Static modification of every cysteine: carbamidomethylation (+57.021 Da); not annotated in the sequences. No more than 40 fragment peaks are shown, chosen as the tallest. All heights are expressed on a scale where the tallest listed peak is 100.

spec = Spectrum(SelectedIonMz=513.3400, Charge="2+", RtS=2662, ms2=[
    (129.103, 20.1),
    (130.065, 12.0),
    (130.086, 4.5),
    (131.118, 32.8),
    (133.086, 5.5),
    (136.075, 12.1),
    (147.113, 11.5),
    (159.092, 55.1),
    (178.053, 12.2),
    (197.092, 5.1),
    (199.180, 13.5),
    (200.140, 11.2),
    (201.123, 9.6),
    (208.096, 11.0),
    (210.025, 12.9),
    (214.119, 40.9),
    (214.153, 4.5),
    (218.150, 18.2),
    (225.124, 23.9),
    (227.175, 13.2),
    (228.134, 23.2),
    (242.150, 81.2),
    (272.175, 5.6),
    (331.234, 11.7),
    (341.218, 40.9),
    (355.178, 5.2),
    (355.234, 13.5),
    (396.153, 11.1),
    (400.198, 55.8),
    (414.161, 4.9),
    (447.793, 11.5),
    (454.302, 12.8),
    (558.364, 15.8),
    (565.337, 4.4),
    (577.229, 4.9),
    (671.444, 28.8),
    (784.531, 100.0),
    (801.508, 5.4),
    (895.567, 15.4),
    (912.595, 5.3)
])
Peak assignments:
y1 +K: 147.113
y2 +A: 218.150
y3 +L: 331.234
y5 +NL: 558.364
y6 +I: 671.444
y7 +L: 784.531
y8 +Q: 912.595
b2 +IQ: 242.150
b3 +L: 355.234
y1-H2O: 129.103
y1-NH3: 130.086
y2-H2O: 200.140
y2-NH3: 201.123
y8-NH3: 895.567
b2-NH3: 225.124
b5-NH3: 565.337
a2: 214.153
int. LI-CO: 199.180
int. LI: 227.175
int. IN: 228.134
int. LIN: 341.218
int. LINL: 454.302
Suggested sequence: IQLINLLAK (confidence 99%)
Molecular formula: C48H88N12O12
Mass error: +1.0 ppm
Share of listed intensity explained: 61%
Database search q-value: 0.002
From protein: PWWP domain-containing protein (DDB_G0276125, Q75JG1)
Protein positions: 1034-1042
Neutral mass: 1024.665 Da
Residues the ladder does not order: N5-L6

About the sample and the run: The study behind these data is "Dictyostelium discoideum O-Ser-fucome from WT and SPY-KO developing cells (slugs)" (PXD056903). Sample origin: Dictyostelium discoideum. Conditions of this sample: strain: AX3; genotype: wild type; treatment: immunoprecipitation with anti-O-Ser-fucose antibody; extract: anti-FOS immunoprecipitate. Digested with trypsin. Fragment spectra were generated by HCD and measured on Q Exactive Plus.